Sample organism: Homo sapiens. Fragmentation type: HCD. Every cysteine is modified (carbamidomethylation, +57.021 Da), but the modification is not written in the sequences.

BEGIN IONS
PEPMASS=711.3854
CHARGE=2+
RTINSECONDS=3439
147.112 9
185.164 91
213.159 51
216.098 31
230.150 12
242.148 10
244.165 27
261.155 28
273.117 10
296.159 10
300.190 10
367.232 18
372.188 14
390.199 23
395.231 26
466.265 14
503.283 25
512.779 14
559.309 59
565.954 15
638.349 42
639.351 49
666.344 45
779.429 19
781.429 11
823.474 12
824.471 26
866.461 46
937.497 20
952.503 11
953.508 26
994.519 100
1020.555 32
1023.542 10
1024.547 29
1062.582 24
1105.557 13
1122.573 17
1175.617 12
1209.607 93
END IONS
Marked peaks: 994.519 [y9] | 1209.607 [y11] | 185.164 [a2] | 213.159 [b2] | 866.461 [y7] | 666.344 [y5] | 216.098 [internal SQ] | 261.155 [y2] | 503.283 [y4] | 390.199 [y3] | 937.497 [y8] | 779.429 [y6] | 1122.573 [y10] | 372.188 [y3-18] | 1105.557 [y10-17] | 300.190 [b3] | 273.117 [internal SQG] | 147.112 [y1]
Rank 1: LVSQGASIYIENK (confidence 99%)
Mods: none; Elemental formula: C63H104N16O21; Mass error: +0.0 ppm; Bonds covered: 11 of 12; Source protein: 26S proteasome non-ATPase regulatory subunit 10 (PSMD10, O75832); Location: 191-203; Measured neutral mass: 1420.756 Da; Residues whose order the peaks leave open: L1-V2